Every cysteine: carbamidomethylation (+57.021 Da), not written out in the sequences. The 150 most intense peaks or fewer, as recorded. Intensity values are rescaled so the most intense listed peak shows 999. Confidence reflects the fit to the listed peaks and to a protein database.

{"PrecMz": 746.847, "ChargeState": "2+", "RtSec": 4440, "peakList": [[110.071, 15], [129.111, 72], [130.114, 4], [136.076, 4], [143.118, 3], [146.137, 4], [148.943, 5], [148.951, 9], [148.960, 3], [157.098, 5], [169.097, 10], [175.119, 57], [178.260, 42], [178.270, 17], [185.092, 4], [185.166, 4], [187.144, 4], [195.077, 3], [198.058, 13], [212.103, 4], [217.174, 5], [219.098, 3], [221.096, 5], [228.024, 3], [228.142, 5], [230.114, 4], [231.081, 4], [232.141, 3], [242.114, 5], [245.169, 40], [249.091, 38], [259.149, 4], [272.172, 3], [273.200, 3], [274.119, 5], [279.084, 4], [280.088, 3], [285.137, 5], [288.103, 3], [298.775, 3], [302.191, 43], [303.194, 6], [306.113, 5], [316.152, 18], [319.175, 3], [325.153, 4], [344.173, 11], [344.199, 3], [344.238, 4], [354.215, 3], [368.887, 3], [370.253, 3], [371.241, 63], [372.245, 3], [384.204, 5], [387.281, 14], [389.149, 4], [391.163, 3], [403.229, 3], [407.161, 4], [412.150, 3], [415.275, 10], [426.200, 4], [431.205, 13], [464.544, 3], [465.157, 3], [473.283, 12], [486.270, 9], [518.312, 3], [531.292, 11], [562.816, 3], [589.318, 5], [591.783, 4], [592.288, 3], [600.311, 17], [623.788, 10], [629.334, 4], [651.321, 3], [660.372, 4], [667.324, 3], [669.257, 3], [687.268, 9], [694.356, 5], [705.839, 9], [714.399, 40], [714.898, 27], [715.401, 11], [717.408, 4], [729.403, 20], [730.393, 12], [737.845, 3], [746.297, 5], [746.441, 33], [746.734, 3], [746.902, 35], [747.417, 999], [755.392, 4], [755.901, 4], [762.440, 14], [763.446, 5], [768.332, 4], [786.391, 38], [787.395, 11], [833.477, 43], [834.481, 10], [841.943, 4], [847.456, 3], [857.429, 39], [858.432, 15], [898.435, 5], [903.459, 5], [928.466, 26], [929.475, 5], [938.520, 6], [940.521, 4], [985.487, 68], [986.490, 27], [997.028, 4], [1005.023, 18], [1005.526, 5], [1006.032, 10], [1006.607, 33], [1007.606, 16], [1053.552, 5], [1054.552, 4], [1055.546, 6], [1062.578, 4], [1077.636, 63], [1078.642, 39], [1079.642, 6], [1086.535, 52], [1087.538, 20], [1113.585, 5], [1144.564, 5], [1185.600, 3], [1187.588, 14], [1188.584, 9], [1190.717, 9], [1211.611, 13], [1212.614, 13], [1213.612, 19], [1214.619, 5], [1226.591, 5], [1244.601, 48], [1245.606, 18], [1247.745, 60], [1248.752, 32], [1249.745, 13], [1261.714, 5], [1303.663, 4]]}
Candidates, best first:
1) M(ox)TGTTGAAWNDPVR (prob. 0.99)
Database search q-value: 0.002; Protein: Probable outer membrane lipoprotein (RHE_CH00187, Q2KDS5); Protein positions: 181-194; Specificity: one end was not made by the enzyme; Residues whose order the peaks leave open: M1-T2, P12-V13
Fragment assignments: 175.119 is y1+; 371.241 is y3+; 486.270 is y4+; 600.311 is y5+; 786.391 is y6+; 857.429 is y7+; 928.466 is y8+; 985.487 is y9+; 1086.535 is y10+; 1187.588 is y11+; 1244.601 is y12+; 249.091 is b2+; 306.113 is b3+; 407.161 is b4+; 354.215 is y3-NH3+; 1226.591 is y12-H2O+; 185.092 is b2-CH4SO+; 231.081 is b2-H2O+; 242.114 is b3-CH4SO+; 288.103 is b3-H2O+; 389.149 is b4-H2O+; 221.096 is a2+; 737.845 is parent-H2O++; 212.103 is internal TGA-H2O; 230.114 is internal TGA; 426.200 is internal NDPV; 372.245 is y3+ iso1; 787.395 is y6+ iso1; 858.432 is y7+ iso1; 929.475 is y8+ iso1; 986.490 is y9+ iso1; 1087.538 is y10+ iso1; 1188.584 is y11+ iso1; 1245.606 is y12+ iso1

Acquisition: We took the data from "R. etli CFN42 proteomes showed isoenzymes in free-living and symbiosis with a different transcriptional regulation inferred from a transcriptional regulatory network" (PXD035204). The sample was taken from Rhizobium etli CFN 42. The sample: strain: CFN42; material: free-living cells; setting: free-living culture; time: 6 h growth; medium: minimal medium with ammonium chloride and succinate. The sample was digested using trypsin. Acquisition details: instrument LTQ, fragmentation HCD.